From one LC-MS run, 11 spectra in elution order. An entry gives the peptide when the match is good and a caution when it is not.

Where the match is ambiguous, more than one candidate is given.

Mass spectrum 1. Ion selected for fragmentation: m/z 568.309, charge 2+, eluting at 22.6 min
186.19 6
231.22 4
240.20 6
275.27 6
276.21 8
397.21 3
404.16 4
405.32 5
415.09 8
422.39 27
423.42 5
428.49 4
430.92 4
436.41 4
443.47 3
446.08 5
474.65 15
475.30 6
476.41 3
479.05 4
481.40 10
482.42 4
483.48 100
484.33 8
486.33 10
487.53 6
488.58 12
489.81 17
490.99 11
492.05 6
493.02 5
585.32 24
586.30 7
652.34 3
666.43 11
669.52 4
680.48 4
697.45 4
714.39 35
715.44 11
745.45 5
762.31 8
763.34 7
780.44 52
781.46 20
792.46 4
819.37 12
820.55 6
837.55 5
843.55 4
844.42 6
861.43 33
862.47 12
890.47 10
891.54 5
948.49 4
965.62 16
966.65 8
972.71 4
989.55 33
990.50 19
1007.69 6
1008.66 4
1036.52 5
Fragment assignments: 275.27 is y2 +KK | 422.39 is y3 +F | 276.21 is y4(2+) +E | 666.43 is y5 +D | 780.44 is y6 +N | 965.62 is y7 +K(+57.02) | 483.48 is y7(2+) | 1036.52 is y8 +A | 585.32 is b5 | 714.39 is b6 +E | 861.43 is b7 +F | 989.55 is b8 +K | 405.32 is y3-NH3 | 948.49 is y7-NH3 | 697.45 is b6-NH3 | 843.55 is b7-H2O | 844.42 is b7-NH3 | 423.42 is y3 isotope | 586.30 is b5 isotope | 715.44 is b6 isotope | 781.46 is y6 isotope | 862.47 is b7 isotope | 966.65 is y7 isotope | 990.50 is b8 isotope
Candidate peptides:
* VAK(+57.02)NDEFKK - 70%

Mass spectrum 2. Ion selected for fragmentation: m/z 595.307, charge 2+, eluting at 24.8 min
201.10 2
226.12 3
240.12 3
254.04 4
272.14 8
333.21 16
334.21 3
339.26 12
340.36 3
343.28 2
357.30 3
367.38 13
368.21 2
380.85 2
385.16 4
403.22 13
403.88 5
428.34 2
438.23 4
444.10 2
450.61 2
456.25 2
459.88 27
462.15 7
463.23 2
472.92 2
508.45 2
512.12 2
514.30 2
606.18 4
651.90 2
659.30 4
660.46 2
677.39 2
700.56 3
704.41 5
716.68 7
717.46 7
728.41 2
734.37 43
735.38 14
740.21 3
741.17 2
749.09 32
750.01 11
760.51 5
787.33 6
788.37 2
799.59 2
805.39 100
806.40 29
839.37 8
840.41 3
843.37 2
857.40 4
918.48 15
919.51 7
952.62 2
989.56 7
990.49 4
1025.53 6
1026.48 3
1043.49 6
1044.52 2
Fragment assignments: 333.21 is y3 +GEK | 462.15 is y4 +E | 734.37 is y6 +K(+57.02)S | 805.39 is y7 +A | 403.22 is y7(2+) | 918.48 is y8 +I | 459.88 is y8(2+) | 989.56 is y9 +A | 201.10 is b2 +EA | 272.14 is b3 +A | 385.16 is b4 +I | 456.25 is b5 +A | 728.41 is b7 +K(+57.02)S | 857.40 is b8 +E | 787.33 is y7-H2O | 254.04 is b3-H2O | 438.23 is b5-H2O | 839.37 is b8-H2O | 1025.53 is b10-H2O | 357.30 is a4 | 463.23 is y4 isotope | 735.38 is y6 isotope | 806.40 is y7 isotope | 919.51 is y8 isotope | 990.49 is y9 isotope
Candidate peptides:
* EAAIAK(+57.02)SEGEK - 65%

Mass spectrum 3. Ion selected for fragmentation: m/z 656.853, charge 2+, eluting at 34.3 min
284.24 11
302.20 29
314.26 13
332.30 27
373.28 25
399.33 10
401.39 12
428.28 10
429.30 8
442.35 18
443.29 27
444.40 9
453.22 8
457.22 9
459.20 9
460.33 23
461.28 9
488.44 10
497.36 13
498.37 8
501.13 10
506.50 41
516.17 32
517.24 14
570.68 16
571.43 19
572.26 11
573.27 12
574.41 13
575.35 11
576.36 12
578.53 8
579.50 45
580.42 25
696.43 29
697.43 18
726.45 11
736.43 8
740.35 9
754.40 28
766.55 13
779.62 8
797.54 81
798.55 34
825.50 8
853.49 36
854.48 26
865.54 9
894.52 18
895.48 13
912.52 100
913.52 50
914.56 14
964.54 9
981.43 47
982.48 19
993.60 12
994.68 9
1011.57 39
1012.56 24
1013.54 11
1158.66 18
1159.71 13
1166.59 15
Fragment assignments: 332.30 is y2 +K(+57.02)K | 460.33 is y3 +Q | 696.43 is y5 +HV | 797.54 is y6 +T | 399.33 is y6(2+) | 912.52 is y7 +D | 1011.57 is y8 +V | 506.50 is y8(2+) | 1158.66 is y9 +F | 302.20 is b3 +GPF | 401.39 is b4 +V | 516.17 is b5 +D | 754.40 is b7 +TH | 853.49 is b8 +V | 981.43 is b9 +Q | 1166.59 is b10 +K(+57.02) | 314.26 is y2-H2O | 442.35 is y3-H2O | 443.29 is y3-NH3 | 894.52 is y7-H2O | 993.60 is y8-H2O | 284.24 is b3-H2O | 736.43 is b7-H2O | 964.54 is b9-NH3 | 373.28 is a4 | 825.50 is a8 | 444.40 is y3-NH3 isotope | 461.28 is y3 isotope | 517.24 is b5 isotope | 798.55 is y6 isotope | 913.52 is y7 isotope | 982.48 is b9 isotope | 994.68 is y8-H2O isotope | 1012.56 is y8 isotope | 1159.71 is y9 isotope
Candidate peptides:
* GPFVDTHVQK(+57.02)K - 90%

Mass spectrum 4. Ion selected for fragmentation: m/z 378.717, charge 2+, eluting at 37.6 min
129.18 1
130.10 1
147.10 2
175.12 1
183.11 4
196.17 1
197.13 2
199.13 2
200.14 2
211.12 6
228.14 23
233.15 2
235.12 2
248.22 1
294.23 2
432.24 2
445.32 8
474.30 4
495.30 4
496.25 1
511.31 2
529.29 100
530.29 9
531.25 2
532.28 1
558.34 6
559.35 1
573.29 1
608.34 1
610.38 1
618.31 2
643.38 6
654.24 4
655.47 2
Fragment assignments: 147.10 is y1 +K | 529.29 is y5 | 643.38 is y6 +N | 228.14 is b2 +IN | 495.30 is b5 +PGI | 511.31 is y5-H2O | 211.12 is b2-NH3 | 496.25 is b5 isotope | 530.29 is y5 isotope
Candidate peptides:
* INPGIDK - 85%

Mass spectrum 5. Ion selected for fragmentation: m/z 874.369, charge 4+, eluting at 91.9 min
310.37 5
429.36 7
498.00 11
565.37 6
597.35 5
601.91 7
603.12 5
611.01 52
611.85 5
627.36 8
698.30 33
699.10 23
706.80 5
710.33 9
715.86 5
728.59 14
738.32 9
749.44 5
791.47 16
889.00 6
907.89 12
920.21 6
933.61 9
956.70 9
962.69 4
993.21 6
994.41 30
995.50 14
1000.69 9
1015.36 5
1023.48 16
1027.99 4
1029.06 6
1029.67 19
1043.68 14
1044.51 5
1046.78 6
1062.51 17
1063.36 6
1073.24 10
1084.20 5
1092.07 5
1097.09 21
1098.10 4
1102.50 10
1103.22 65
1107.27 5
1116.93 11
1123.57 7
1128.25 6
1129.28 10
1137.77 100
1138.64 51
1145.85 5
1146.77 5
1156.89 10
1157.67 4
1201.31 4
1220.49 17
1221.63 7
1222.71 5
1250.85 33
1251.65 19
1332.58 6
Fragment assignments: 310.37 is y2 +YK | 627.36 is y5 +STE | 994.41 is y8 +YGM(+15.99) | 498.00 is y8(2+) | 1123.57 is y9 +E | 1220.49 is y10 +P | 611.01 is y10(2+) | 1102.50 is y27(3+) | 993.21 is b17(2+) | 1073.24 is b18(2+) +C(+57.02) | 1137.77 is b19(2+) +E | 1250.85 is b21(2+) +PE | 1062.51 is b27(3+) | 956.70 is b24(3+) or y23-H2O(3+) | 995.50 is y8 isotope | 1221.63 is y10 isotope
Candidate peptides:
* TSGYSLDEIQNHHHSMFC(+57.02)EPEYGM(+15.99)STEYK with an M+1 precursor - 50%
* TSGYSLDEIQN(+0.98)HHHSMFC(+57.02)EPEYGM(+15.99)STEYK - 25%
* TSGYSLDEIQ(+0.98)NHHHSMFC(+57.02)EPEYGM(+15.99)STEYK - 5%

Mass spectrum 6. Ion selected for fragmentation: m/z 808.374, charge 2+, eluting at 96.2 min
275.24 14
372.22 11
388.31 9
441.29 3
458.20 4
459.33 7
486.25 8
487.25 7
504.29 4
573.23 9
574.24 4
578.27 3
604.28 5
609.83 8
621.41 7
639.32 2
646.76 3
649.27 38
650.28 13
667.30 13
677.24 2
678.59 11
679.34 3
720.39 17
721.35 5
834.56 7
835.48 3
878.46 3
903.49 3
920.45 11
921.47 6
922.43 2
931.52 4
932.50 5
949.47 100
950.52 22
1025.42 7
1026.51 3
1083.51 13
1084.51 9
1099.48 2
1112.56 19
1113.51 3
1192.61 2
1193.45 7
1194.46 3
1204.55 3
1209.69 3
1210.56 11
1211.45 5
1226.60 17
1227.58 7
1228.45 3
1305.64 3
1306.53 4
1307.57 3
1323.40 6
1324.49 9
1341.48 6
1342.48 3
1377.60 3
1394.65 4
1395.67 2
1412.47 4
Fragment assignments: 275.24 is y3 +AGK | 388.31 is y4 +I | 459.33 is y5 +A | 573.23 is y6 +N | 720.39 is y7 +F | 834.56 is y8 +N | 949.47 is y9 +N(+0.98) | 1112.56 is y10 +Y | 1226.60 is y11 +N | 504.29 is b4 | 667.30 is b5 +Y | 1341.48 is b11 | 441.29 is y5-H2O | 931.52 is y9-H2O | 932.50 is y9-NH3 | 372.22 is b3-H2O | 486.25 is b4-H2O | 649.27 is b5-H2O | 878.46 is b7-H2O | 1025.42 is b8-H2O | 1210.56 is b10-H2O | 1324.49 is b11-NH3 | 1394.65 is b12-H2O | 639.32 is a5 | 574.24 is y6 isotope | 721.35 is y7 isotope | 835.48 is y8 isotope | 950.52 is y9 isotope | 1113.51 is y10 isotope | 1227.58 is y11 isotope | 1342.48 is b11 isotope
Candidate peptides:
* ELM(+15.99)NYN(+0.98)NFNAIAGK - 55%
* ELM(+15.99)NYNN(+0.98)FNAIAGK - 35%
These differ only in where the modification sits.

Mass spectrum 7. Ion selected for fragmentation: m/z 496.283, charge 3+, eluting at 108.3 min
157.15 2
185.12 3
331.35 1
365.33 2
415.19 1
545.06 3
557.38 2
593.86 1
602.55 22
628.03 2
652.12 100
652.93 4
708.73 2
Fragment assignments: 557.38 is y5 | 545.06 is y9(2+) | 602.55 is y10(2+) +D | 652.12 is y11(2+) +V | 708.73 is y12(2+) +L | 185.12 is b2 +AL | 157.15 is a2
Candidate peptides:
* ALVDC(+57.02)VSK(+57.02)IISPK - 70%

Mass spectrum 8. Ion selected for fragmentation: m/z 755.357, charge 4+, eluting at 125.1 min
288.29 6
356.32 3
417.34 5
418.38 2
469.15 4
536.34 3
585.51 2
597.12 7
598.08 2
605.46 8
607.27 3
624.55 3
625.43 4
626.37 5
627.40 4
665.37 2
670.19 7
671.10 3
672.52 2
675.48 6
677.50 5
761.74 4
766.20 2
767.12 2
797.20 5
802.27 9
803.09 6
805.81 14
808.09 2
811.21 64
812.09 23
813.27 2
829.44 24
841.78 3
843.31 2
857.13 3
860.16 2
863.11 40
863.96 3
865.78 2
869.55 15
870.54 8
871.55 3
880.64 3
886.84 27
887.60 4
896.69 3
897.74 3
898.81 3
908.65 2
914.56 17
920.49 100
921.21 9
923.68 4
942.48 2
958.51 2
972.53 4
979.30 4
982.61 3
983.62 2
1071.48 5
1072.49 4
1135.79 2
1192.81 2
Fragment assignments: -
Candidate peptides: no reliable match

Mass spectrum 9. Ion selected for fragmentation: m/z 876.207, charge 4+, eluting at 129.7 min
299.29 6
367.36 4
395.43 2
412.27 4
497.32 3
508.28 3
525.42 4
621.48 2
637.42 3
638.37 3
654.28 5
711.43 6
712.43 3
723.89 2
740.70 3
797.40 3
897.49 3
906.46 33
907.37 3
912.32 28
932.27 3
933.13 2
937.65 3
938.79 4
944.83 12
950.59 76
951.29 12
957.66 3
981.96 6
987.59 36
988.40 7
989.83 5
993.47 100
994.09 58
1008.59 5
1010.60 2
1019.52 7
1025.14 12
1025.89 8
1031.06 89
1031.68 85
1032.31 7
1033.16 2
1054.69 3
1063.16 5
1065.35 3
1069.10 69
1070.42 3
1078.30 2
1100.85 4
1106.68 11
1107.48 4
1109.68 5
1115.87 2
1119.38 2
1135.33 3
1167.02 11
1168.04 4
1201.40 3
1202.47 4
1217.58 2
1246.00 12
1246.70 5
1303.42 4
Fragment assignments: 711.43 is y6 | 937.65 is y8 +IL | 1008.59 is y9 +A | 1109.68 is y10 +T | 1054.69 is y18(2+) | 1167.02 is y20(2+) +PQ | 1217.58 is y21(2+) +T | 1246.00 is y22(2+) +G | 1303.42 is y23(2+) +N | 950.59 is y25(3+) +DQ | 1031.06 is y27(3+) +LE | 1106.68 is y29(3+) +LL | 299.29 is b3 +ANL | 412.27 is b4 +L | 525.42 is b5 +L | 654.28 is b6 +E | 897.49 is b8 +DQ | 1025.14 is y27-H2O(3+) | 637.42 is b6-NH3 | 993.47 is y26(3+) or b9-H2O | 712.43 is y6 isotope
Candidate peptides:
* ANLLLEDQNGTPQEDIN(+0.98)RQELTAILHQLEGK - 30%
* ANLLLEDQNGTPQEDINRQELTAILHQLEGK with an M+1 precursor - 20%
* ANLLLEDQNGTPQEDINRQ(+0.98)ELTAILHQLEGK - 10%
* ANLLLEDQN(+0.98)GTPQEDINRQELTAILHQLEGK - 5%

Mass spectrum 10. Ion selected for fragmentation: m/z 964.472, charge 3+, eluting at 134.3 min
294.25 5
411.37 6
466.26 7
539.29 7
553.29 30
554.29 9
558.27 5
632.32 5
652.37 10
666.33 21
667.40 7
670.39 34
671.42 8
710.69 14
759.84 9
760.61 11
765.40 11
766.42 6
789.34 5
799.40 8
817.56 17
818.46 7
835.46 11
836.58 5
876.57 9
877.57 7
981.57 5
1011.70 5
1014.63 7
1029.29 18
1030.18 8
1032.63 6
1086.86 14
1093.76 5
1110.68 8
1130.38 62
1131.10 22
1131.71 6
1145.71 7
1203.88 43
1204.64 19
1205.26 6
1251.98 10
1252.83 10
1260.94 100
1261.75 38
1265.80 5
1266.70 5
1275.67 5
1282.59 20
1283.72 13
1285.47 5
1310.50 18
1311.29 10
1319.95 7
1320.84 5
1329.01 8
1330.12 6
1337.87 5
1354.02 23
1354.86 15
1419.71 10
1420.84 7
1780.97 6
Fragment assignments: 558.27 is y6 | 981.57 is y9 +IYF | 1110.68 is y10 +E | 1282.59 is y12 +GD | 1419.71 is y13 +H | 710.69 is y13(2+) | 759.84 is y14(2+) +V | 817.56 is y15(2+) +D | 1029.29 is y18(2+) +YLF | 1086.86 is y19(2+) +D | 1130.38 is y20(2+) +S | 1203.88 is y21(2+) +F | 1260.94 is y22(2+) +N | 1310.50 is y23(2+) +V | 1354.02 is y24(2+) +S | 632.32 is b6 | 1283.72 is y12 isotope | 1420.84 is y13 isotope
Candidate peptides:
* SPSVNFSDYLFDVHGDEIYFGLGAIK with an M+1 precursor - 95%

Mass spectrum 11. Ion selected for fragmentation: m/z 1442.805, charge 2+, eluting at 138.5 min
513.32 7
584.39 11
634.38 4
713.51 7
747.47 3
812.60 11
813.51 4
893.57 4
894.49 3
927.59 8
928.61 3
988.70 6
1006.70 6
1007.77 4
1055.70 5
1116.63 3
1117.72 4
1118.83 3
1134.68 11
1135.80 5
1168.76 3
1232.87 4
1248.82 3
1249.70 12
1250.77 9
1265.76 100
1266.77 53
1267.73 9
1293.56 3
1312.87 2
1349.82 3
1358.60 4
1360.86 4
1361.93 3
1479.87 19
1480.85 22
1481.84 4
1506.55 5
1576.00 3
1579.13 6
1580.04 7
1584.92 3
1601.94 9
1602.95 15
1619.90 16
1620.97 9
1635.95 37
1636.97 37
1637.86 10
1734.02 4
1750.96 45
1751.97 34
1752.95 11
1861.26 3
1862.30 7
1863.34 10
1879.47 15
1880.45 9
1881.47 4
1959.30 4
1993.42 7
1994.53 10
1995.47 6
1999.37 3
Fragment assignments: 513.32 is y5 | 584.39 is y6 +A | 713.51 is y7 +E | 812.60 is y8 +V | 927.59 is y9 +D | 1055.70 is y10 +Q | 1168.76 is y11 +L | 1265.76 is y12 +P | 1479.87 is y14 +TL | 1635.95 is y16 +GV | 1750.96 is y17 +N(+0.98) | 893.57 is b9 | 1006.70 is b10 +L | 1134.68 is b11 +Q | 1249.70 is b12 +N(+0.98) | 1619.90 is b16 | 1248.82 is y12-NH3 | 1360.86 is y13-H2O | 1734.02 is y17-NH3 | 634.38 is b7-H2O | 747.47 is b8-H2O | 988.70 is b10-H2O | 1116.63 is b11-H2O | 1117.72 is b11-NH3 | 1601.94 is b16-H2O | 1602.95 is b16-NH3 | 813.51 is y8 isotope | 928.61 is y9 isotope | 1007.77 is b10 isotope | 1118.83 is b11-NH3 isotope | 1135.80 is b11 isotope | 1250.77 is b12 isotope | 1266.77 is y12 isotope | 1361.93 is y13-H2O isotope | 1620.97 is b16 isotope | 1636.97 is y16 isotope | 1751.97 is y17 isotope
Candidate peptides:
* GLGPVDLLQLQN(+0.98)GVTLPLQDVEAPAGIR - 99%

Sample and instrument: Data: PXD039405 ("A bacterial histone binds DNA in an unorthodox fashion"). The study tests whether the histone-fold protein Bd0055 is an abundant chromatin component in the predatory bacterium Bdellovibrio bacteriovorus. Label-free proteomics was done on whole cell extracts of attack-phase cells and on sucrose-gradient fractions (soluble top fraction versus nucleoid fraction) to measure protein abundance and nucleoid enrichment. This deposit holds whole cell extract runs and top-fraction runs, each in duplicate. Sample details: organism: Bdellovibrio bacteriovorus; material: cells; extract: sucrose gradient top fraction (soluble cytosolic proteins); method: LTQ Orbitrap Velos, CID, 120 min stepped gradient. Proteolytic enzyme: trypsin. Peptide fragmentation: CID. Fragments were measured at unit resolution, so match them within 0.5 m/z.